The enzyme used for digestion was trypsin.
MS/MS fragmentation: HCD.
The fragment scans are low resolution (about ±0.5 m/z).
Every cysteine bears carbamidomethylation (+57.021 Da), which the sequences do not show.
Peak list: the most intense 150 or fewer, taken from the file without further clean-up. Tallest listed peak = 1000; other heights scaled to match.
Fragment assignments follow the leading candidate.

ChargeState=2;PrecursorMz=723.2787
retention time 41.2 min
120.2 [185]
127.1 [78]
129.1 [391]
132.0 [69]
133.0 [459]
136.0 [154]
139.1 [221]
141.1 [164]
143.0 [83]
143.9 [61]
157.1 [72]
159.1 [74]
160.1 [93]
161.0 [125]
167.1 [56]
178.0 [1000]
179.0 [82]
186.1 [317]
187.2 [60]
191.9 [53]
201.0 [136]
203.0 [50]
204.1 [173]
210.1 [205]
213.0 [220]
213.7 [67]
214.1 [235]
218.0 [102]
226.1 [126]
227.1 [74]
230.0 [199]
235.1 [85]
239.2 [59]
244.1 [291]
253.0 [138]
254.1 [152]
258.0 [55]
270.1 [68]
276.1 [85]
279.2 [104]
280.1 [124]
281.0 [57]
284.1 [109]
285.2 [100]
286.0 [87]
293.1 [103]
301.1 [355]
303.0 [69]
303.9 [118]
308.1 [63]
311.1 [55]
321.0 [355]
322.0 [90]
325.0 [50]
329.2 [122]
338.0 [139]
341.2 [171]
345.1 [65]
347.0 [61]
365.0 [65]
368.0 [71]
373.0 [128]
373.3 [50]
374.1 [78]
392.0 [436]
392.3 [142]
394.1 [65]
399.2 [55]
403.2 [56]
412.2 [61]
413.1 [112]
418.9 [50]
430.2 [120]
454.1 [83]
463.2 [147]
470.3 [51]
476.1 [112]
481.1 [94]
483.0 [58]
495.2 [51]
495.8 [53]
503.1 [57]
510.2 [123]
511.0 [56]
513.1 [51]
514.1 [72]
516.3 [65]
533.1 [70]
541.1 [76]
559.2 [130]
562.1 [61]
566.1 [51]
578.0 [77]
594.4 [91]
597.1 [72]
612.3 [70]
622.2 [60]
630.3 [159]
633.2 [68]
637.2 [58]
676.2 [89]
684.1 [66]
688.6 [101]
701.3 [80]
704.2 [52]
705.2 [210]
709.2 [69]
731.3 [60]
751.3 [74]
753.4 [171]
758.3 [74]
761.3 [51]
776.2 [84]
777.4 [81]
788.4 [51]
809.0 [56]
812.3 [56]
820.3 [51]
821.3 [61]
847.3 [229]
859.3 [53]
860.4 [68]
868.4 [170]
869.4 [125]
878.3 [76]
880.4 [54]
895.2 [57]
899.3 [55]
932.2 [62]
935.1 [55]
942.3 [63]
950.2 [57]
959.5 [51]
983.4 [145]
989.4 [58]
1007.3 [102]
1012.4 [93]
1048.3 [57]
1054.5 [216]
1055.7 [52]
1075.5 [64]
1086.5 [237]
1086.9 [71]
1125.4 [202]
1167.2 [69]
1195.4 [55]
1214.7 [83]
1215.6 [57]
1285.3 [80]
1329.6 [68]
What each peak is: 120.2 immonium F | 132.0 y1 | 133.0 a1 | 279.2 y2 | 293.1 a2 | 303.0 b2-H2O | 321.0 b2 | 392.0 b3 | 463.2 b4 | 753.4 y6 | 821.3 b7 | 868.4 y7 | 932.2 b8-H2O | 950.2 b8 | 983.4 y8 | 989.4 b9-H2O | 1007.3 b9 | 1054.5 y9 | 1125.4 y10
Best hit: CCAADDKEGCFL, probability 99%
PTMs: only the fixed ones
Elemental formula: C57H88N16O22S3
Precursor mass error: +0.5 ppm
Neutral mass: 1444.543 Da
Peptide ends: one end was not made by the enzyme
Stretches of unproven order: none